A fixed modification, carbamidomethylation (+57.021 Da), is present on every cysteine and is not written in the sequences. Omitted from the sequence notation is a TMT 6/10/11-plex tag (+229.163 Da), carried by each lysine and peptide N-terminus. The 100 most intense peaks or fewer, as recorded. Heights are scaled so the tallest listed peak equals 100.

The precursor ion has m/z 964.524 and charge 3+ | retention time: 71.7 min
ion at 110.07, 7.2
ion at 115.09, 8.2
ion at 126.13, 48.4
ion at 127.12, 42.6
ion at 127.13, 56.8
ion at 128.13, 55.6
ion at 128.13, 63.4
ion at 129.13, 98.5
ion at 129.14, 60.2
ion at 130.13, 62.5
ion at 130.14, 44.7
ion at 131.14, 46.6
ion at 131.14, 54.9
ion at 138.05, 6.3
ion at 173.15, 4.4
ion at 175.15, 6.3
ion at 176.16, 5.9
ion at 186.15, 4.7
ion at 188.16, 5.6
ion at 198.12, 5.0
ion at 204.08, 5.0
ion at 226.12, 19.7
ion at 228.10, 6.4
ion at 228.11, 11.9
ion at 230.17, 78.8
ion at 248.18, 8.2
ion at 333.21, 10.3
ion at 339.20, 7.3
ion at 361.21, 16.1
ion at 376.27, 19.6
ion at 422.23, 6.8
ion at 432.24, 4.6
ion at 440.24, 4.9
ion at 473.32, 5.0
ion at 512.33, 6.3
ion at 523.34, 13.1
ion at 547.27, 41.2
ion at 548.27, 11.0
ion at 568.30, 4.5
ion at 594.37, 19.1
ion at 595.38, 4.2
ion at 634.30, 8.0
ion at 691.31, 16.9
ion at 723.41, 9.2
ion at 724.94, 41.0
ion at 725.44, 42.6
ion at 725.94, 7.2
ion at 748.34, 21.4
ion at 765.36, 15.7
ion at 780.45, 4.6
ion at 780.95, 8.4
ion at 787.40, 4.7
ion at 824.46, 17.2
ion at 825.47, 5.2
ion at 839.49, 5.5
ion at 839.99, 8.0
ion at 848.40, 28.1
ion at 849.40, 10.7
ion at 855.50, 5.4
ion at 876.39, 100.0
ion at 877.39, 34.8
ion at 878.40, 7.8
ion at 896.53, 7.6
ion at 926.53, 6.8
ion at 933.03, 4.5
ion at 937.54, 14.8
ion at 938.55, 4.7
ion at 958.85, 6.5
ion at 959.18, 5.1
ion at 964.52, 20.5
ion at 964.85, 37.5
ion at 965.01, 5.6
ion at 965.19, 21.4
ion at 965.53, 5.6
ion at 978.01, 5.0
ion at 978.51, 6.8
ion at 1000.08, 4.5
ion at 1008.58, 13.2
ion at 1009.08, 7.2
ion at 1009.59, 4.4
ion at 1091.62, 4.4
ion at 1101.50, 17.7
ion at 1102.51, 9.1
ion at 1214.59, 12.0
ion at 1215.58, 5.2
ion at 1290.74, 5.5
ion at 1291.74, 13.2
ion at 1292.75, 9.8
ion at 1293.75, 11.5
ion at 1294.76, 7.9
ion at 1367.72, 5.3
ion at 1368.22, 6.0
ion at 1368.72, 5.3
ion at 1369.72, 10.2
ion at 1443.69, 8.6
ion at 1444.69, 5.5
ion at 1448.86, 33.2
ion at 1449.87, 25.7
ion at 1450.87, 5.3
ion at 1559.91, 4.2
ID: MADSGGQPQLTQPGKLTEAFK [confident, 99%]
Theoretical neutral mass: 2890.5831 Da
Intensity explained: 88%
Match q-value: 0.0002
Protein match: Protein NDRG2 (Ndrg2, Q9QYG0)
Location: 288-308
Organism: Mus musculus
Peak identities: 376.27 (y1 +K), 523.34 (y2 +F), 594.37 (y3 +A), 723.41 (y4 +E), 824.46 (y5 +T), 937.54 (y6 +L), 1448.86 (y9 +PGK), 724.94 (y9^2+), 839.49 (y11^2+ +TQ), 1008.58 (y14^2+ +PQL), 361.21 (b1 +M), 432.24 (b2 +A), 547.27 (b3 +D), 634.30 (b4 +S), 691.31 (b5 +G), 748.34 (b6 +G), 876.39 (b7 +Q), 1101.50 (b9 +PQ), 1214.59 (b10 +L), 1443.69 (b12 +TQ), 978.01 (b15^2+ +PGK), 1559.91 (y10-NH3), 780.45 (y10-NH3^2+), 333.21 (a1), 848.40 (a7), 958.85 (precursor-NH3^3+), 964.52 (precursor^3+), 198.12 (QP-CO internal), 226.12 (QP internal), 339.20 (PQL internal), 440.24 (PQLT internal), 512.33 (PGK internal), 568.30 (PQLTQ internal), 855.50 (PGKLTE internal), 230.17 (tag ion), 126.13 (tag reporter), 127.12 (tag reporter), 127.13 (tag reporter), 128.13 (tag reporter), 128.13 (tag reporter), 129.13 (tag reporter), 129.14 (tag reporter), 130.13 (tag reporter), 130.14 (tag reporter), 131.14 (tag reporter), 131.14 (tag reporter), 548.27 (b3 isotope), 595.38 (y3 isotope), 725.44 (y9^2+ isotope), 725.94 (y9^2+ 2nd isotope), 780.95 (y10-NH3^2+ isotope), 825.47 (y5 isotope), 839.99 (y11^2+ isotope), 849.40 (a7 isotope), 877.39 (b7 isotope), 878.40 (b7 2nd isotope), 938.55 (y6 isotope), 959.18 (precursor-NH3^3+ isotope), 964.85 (precursor^3+ isotope), 965.19 (precursor^3+ 2nd isotope), 965.53 (precursor^3+ 3rd isotope), 978.51 (b15^2+ isotope), 1009.08 (y14^2+ isotope), 1009.59 (y14^2+ 2nd isotope), 1102.51 (b9 isotope), 1215.58 (b10 isotope), 1444.69 (b12 isotope), 1449.87 (y9 isotope), 1450.87 (y9 2nd isotope)

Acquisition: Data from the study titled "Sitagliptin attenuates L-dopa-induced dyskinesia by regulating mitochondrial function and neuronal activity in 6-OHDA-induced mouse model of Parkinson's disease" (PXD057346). In terms of species, the sample is from Mus musculus. Experimental condition: run type: fraction series; material: striatum; mixed conditions: vehicle + L-dopa and sitagliptin + L-dopa; fraction: fraction 11. Digestion protease: trypsin. The fragmentation method was HCD, and the measurements were made on Orbitrap Exploris 240.